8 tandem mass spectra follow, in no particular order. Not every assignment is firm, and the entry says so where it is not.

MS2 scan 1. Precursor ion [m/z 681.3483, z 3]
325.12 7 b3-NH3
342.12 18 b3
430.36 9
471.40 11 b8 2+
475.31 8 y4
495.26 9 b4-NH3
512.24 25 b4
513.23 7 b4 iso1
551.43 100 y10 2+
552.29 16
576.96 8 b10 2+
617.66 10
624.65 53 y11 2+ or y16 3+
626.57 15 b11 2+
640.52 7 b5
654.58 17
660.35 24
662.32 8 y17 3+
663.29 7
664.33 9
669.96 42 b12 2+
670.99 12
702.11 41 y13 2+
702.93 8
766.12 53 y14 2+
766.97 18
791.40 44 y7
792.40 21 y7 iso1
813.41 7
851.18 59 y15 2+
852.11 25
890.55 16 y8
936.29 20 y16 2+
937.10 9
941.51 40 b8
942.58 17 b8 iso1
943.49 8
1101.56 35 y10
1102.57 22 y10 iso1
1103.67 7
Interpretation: GNK[+42.0106]K[+42.0106]KPGM[+15.9949]PNVSNDLSQK
Probability correct: 75%
Alternatives: GNK[+42.0106]K[+42.0106]KP[+15.9949]GMPNVSNDLSQK (prob. 5%)
Source protein: Histone acetyltransferase p300 (EP300, Q09472); Observed mass: 2041.023 Da

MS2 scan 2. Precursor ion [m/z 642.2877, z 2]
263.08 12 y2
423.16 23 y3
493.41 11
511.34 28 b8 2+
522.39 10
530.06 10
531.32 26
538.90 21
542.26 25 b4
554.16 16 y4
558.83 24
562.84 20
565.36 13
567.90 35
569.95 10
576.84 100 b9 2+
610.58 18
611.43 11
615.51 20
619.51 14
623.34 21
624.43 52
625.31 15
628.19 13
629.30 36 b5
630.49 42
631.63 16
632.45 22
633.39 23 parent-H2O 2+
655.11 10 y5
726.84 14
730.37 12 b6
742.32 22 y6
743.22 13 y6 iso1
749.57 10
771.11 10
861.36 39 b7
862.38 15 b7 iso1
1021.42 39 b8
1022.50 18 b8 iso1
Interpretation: RAQWSTMC[+57.0215]ML
Probability correct: 99%
Alternatives: none
Formula: C53H86N16O15S3; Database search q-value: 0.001; Source protein: Histone acetyltransferase p300 (EP300, Q09472); Observed mass: 1282.561 Da; Termini: one end was not made by the enzyme

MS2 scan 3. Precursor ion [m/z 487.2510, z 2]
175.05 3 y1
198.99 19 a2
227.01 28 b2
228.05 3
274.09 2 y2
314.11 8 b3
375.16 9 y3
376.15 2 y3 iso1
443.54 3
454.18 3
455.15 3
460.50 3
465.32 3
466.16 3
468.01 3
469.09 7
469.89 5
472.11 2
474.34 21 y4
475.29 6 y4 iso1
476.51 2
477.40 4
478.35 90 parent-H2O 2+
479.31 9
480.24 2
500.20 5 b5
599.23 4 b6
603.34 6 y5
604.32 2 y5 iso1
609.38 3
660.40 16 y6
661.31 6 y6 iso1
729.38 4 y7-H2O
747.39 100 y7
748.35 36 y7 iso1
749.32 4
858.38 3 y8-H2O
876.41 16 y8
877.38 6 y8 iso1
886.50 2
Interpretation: PESGEVTVR
Probability correct: 99%
Alternatives: none
Formula: C40H68N12O16; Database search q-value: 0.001; Source protein: Histone acetyltransferase p300 (EP300, Q09472); Observed mass: 972.487 Da; Termini: one end was not made by the enzyme

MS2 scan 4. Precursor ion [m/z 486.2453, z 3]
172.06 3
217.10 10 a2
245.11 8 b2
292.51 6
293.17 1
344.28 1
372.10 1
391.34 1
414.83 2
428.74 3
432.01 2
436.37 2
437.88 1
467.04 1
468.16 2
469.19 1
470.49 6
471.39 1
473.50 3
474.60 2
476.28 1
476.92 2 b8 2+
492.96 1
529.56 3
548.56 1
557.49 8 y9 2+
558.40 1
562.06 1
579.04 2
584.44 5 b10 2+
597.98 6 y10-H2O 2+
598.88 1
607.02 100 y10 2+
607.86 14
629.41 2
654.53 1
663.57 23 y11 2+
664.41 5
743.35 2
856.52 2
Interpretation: MLVELHTQSQDR
Probability correct: 99%
Alternatives: none
Formula: C60H101N19O21S; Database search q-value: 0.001; Source protein: Histone acetyltransferase p300 (EP300, Q09472); Observed mass: 1455.714 Da; Termini: one end was not made by the enzyme

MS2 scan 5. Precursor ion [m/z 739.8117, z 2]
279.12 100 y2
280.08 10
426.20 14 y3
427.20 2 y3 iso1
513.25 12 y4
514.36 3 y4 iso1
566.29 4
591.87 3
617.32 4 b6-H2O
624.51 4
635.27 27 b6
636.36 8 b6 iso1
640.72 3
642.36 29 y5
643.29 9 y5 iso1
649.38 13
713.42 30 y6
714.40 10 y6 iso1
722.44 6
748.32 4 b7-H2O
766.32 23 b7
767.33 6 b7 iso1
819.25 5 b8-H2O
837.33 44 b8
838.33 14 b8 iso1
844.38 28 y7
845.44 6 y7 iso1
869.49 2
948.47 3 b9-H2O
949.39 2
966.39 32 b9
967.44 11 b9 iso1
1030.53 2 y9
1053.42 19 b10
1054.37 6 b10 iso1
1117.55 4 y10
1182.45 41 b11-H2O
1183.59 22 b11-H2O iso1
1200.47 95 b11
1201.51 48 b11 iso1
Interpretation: FVDSGEMAESFPY
Probability correct: 99%
Alternatives: none
Formula: C67H91N13O23S; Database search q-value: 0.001; Source protein: Histone acetyltransferase p300 (EP300, Q09472); Observed mass: 1477.609 Da; Termini: one end was not made by the enzyme

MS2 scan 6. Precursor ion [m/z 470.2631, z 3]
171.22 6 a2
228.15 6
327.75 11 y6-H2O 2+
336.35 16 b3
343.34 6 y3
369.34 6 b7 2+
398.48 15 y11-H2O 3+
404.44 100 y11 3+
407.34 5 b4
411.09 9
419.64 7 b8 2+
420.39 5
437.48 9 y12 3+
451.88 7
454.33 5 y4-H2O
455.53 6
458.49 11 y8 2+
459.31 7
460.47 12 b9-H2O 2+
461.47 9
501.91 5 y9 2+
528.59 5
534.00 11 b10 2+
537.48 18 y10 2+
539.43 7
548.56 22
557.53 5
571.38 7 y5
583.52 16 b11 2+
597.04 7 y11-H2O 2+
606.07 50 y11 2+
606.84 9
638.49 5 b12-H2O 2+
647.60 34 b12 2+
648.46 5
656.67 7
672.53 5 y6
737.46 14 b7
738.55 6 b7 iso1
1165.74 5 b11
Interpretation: VVHASDKTVEVKP
Probability correct: 99%
Alternatives: none
Formula: C62H105N17O20; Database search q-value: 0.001; Source protein: Histone acetyltransferase p300 (EP300, Q09472); Observed mass: 1407.767 Da; Termini: one end was not made by the enzyme

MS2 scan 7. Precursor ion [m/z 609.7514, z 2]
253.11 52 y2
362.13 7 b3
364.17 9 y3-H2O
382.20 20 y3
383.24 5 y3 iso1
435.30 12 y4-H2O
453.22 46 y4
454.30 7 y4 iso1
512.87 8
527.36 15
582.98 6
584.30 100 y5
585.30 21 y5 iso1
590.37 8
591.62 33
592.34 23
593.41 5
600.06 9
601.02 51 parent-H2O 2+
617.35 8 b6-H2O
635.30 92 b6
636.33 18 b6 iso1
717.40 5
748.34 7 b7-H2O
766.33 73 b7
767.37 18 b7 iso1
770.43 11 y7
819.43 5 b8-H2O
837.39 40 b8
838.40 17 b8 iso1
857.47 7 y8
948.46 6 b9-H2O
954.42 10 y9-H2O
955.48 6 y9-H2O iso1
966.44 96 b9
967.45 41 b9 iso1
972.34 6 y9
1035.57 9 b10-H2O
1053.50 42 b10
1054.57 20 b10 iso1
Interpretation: FVDSGEMAESF
Probability correct: 99%
Alternatives: none
Formula: C53H75N11O20S; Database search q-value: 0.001; Source protein: Histone acetyltransferase p300 (EP300, Q09472); Observed mass: 1217.488 Da; Termini: one end was not made by the enzyme

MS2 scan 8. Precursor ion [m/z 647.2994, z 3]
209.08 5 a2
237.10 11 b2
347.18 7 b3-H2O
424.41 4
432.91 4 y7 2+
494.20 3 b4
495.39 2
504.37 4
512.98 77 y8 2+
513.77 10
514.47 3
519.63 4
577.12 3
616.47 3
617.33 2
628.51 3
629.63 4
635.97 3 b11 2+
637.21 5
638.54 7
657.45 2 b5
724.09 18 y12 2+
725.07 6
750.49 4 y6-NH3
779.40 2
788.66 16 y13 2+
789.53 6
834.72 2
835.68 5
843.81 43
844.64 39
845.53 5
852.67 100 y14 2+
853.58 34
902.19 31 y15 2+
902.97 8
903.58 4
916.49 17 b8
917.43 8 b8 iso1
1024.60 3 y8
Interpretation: HVQEYGSDC[+57.0215]PPPNQRR
Probability correct: 99%
Alternatives: none
Formula: C80H122N28O27S; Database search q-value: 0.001; Source protein: Histone acetyltransferase p300 (EP300, Q09472); Observed mass: 1938.876 Da; Termini: one end was not made by the enzyme

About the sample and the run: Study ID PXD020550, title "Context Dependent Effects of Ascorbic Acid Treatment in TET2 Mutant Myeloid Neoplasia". The sample analysed here came from Homo sapiens. The study examines how ascorbic acid restores TET2 dioxygenase activity in TET2-mutant myeloid neoplasia and how lysine acetylation of TET2 modulates this effect. These runs are LC-MS/MS analyses of TET2 protein, ectopically expressed in HEK293T cells and immunoprecipitated, to map lysine acetylation sites. TET2 band excised from SDS-PAGE gel, destained, in-gel digested; LC-MS/MS on LTQ Orbitrap Elite; searched in Proteome Discoverer for lysine acetylation, label-free quantification of peptide peak areas. Proteins were cut into peptides with trypsin. Note that the data were acquired on LTQ Orbitrap Elite with CID fragmentation. The fragment scans are low resolution (about ±0.5 m/z).